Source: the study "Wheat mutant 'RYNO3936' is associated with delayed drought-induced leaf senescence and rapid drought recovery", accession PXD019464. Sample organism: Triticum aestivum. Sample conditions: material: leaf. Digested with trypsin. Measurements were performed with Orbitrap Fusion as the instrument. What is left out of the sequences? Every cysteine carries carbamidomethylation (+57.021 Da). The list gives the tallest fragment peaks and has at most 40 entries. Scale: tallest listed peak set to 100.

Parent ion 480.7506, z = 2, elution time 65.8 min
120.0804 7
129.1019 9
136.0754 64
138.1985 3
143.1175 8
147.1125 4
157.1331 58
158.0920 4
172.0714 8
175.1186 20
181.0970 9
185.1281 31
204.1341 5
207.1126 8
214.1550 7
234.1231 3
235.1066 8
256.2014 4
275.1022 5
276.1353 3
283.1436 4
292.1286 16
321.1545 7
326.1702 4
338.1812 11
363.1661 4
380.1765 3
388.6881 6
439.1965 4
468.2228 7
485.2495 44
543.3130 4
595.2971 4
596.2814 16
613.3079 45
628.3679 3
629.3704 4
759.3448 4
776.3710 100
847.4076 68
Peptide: IAYQFYR, confident
Modified residues: none | Chemical formula: C47H65N11O11 | Monoisotopic mass: 959.4865 Da | Error: +0.2 ppm | Intensity explained: 87% | Cleavages seen: 6 of 6 | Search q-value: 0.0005 | Precursor neutral mass: 959.487 Da
Fragment matches:
120.0804 7 immonium F
129.1019 9 n/a
136.0754 64 immonium Y
138.1985 3 n/a
143.1175 8 n/a
147.1125 4 n/a
157.1331 58 a2
158.0920 4 y1-NH3
172.0714 8 n/a
175.1186 20 y1
181.0970 9 n/a
185.1281 31 b2
204.1341 5 n/a
207.1126 8 int AY-CO
214.1550 7 n/a
234.1231 3 n/a
235.1066 8 int AY
256.2014 4 n/a
275.1022 5 n/a
276.1353 3 int QF
283.1436 4 n/a
292.1286 16 int YQ
321.1545 7 y2-NH3
326.1702 4 n/a
338.1812 11 y2
363.1661 4 int AYQ
380.1765 3 y5-NH3(2+)
388.6881 6 y5(2+)
439.1965 4 int YQF
468.2228 7 y3-NH3
485.2495 44 y3
543.3130 4 n/a
595.2971 4 y4-H2O
596.2814 16 y4-NH3
613.3079 45 y4
628.3679 3 n/a
629.3704 4 n/a
759.3448 4 y5-NH3
776.3710 100 y5
847.4076 68 y6